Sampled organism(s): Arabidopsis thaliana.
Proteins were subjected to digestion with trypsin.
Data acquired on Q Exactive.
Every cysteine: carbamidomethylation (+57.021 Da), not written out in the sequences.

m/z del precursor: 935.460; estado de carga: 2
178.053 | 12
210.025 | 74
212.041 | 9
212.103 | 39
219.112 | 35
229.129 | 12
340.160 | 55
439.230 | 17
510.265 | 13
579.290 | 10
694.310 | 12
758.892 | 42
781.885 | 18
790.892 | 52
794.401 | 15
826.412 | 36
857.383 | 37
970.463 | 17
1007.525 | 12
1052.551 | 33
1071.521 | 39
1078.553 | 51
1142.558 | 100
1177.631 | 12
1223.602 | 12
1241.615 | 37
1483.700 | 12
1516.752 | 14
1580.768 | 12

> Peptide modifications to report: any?
Yes, report oxidation on M13.

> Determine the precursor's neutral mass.
From (m/z − 1.00728) × 2 we get 1868.905 Da.

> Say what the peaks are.
579.290 y4
694.310 y5 +D
857.383 y6 +Y
970.463 y7 +I
1071.521 y8 +T
1142.558 y9 +A
1241.615 y10 +V
1483.700 y12 +NQ
1580.768 y13 +P
790.892 y13 2+
826.412 y14 2+ +A
219.112 b2 +FA
1078.553 y9-CH4SO
1223.602 y10-H2O
758.892 y13-CH4SO 2+
781.885 y13-H2O 2+
212.103 internal-PN
340.160 internal-PNQ
439.230 internal-PNQV
510.265 internal-PNQVA

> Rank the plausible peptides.
FAAPNQVATIYDM(+15.99)KER
P(correct): 99%

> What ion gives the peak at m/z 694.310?
The ion y5 accounts for m/z 694.310: the last 5 residues (DMKER), charge 1+.